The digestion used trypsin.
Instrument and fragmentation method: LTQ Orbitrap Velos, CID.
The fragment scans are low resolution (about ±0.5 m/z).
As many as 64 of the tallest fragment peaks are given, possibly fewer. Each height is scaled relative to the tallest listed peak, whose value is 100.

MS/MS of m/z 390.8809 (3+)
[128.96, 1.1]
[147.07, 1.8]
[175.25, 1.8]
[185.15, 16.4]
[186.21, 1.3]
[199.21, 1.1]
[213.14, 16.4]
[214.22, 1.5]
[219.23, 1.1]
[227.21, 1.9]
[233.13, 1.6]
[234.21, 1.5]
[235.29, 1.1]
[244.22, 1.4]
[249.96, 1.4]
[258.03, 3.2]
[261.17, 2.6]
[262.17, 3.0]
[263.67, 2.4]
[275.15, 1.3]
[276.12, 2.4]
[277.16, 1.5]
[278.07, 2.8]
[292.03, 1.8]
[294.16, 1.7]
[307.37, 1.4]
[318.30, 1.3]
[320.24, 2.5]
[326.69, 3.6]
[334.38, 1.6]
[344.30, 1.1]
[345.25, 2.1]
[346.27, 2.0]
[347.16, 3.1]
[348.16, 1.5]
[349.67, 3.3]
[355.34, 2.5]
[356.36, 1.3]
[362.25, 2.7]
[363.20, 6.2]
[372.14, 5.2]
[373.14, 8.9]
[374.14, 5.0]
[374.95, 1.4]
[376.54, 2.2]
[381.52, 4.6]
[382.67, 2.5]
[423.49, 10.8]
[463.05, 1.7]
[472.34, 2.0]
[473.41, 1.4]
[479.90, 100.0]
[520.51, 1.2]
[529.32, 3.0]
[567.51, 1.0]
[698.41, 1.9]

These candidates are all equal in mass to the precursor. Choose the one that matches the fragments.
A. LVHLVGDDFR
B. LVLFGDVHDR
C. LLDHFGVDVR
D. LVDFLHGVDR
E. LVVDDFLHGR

Answer: B
b and y ions with a match: 6 for A, 10 for B, 6 for C, 6 for D and 6 for E.

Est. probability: 99%
Peak assignments:
| m/z | ion |
|---|---|
| 185.15 | a_2 |
| 213.14 | b_2 |
| 263.67 | y_4^2 |
| 349.67 | y_6^2 |
| 373.14 | b_7^2 |
| 423.49 | y_7^2 |
| 479.90 | y_8^2 |
| 529.32 | y_9^2 |